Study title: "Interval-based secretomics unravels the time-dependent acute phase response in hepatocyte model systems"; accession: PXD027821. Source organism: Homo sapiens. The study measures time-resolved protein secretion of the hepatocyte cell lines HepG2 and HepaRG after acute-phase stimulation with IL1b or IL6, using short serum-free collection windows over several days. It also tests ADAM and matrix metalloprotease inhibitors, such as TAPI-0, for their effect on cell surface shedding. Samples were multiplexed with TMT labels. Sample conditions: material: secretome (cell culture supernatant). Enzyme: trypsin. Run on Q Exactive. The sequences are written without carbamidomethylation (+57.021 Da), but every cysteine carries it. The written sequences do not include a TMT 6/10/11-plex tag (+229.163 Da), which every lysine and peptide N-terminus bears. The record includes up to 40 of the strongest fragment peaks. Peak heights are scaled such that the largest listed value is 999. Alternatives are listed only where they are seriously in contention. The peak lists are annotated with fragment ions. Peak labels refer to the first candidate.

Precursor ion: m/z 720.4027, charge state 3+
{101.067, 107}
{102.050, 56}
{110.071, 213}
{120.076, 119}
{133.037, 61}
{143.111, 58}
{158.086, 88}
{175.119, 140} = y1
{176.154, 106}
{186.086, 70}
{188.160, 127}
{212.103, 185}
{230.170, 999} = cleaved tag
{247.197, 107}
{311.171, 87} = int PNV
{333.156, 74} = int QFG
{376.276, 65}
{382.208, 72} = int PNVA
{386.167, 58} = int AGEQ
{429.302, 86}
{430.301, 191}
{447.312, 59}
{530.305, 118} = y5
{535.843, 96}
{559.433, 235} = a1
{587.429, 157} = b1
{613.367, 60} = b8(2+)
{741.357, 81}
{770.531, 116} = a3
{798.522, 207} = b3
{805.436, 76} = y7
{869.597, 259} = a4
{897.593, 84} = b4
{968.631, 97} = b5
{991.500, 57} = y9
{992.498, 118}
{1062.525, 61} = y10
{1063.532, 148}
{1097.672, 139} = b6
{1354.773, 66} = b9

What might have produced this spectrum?
KPNVAEAGEQFGQLGR, probability 0.99

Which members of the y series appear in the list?
y1, y5, y7, y9 and y10.

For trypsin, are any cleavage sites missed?
Zero.

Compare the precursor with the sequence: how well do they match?
m/z calculated: 720.4040. Resulting error: -1.7 ppm.

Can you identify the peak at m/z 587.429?
m/z 587.429 is b1: the first residue (K), charge 1+.